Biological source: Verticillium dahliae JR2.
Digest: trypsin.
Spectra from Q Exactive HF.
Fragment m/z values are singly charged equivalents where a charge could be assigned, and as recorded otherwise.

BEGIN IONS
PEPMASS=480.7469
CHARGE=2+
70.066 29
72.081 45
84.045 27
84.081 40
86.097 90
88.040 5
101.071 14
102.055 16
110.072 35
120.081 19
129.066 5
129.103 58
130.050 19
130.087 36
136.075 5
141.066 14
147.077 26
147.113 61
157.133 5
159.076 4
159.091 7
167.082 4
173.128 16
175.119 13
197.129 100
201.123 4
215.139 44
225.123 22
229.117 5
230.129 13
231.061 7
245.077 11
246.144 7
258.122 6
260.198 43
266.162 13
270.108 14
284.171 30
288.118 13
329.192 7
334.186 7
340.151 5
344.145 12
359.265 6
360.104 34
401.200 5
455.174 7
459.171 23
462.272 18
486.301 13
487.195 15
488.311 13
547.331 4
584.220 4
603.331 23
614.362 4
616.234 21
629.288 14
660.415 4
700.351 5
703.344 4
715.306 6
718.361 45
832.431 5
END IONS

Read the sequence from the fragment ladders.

Converting the precursor at m/z 480.7469 (2+) to neutral mass gives 959.479 Da.

y ions, from the C-terminus, starting at water plus a proton (19.018):
y1 147.113: +128.095 = K
y2 260.198: +113.085 = L/I
y3 359.265: +99.067 = V
y4 488.311: +129.046 = E
y5 603.331: +115.020 = D
y6 718.361: +115.030 = D
Step from the last y ion to MH+: 242.13 = a mass that would fit E + L/I, or K + N

These steps get as far as (242.13 Da)DDEVLK, leaving the gaps open. Each L may be isoleucine.

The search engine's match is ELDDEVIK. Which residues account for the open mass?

- EL: calculated 242.127, observed 242.13
Its calculated mass is 959.481 Da, and the precursor gives 959.479.

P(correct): 99%
Assignments: 86.097 imm L/I, 147.113 y1, 129.103 y1-H2O, 72.081 imm V, 718.361 y6, 215.139 a2, 260.198 y2, 84.081 imm K-NH3, 130.087 y1-NH3, 360.104 DDE internal, 84.045 imm E-H2O, 459.171 DDEV internal, 603.331 y5, 225.123 b2-H2O, 102.055 a1, 488.311 y4, 344.145 LDD internal, 455.174 b4-H2O, 359.265 y3, 340.151 b3-H2O, 88.040 imm D, 700.351 y6-H2O, 584.220 b5-H2O